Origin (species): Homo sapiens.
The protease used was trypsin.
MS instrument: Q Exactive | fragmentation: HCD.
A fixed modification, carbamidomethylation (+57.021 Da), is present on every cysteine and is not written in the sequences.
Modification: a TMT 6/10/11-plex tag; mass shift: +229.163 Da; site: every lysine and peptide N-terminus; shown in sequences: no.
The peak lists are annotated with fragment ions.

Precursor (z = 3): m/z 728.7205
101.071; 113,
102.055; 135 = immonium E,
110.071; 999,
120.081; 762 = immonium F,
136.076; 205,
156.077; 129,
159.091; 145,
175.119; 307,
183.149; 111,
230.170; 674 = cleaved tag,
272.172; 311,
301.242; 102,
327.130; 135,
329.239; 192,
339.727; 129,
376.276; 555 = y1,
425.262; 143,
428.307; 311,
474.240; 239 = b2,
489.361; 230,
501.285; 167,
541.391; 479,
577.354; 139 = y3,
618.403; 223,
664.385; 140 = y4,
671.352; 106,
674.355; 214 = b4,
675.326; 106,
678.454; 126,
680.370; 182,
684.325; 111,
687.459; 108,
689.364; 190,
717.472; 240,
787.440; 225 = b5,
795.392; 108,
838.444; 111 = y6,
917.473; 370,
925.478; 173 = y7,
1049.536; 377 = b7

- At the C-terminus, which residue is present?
  That is lysine (K).

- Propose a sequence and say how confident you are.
  EN(+0.98)SLLFDPLSSSSSNK [confident, 98%]

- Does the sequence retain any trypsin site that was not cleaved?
  No missed sites.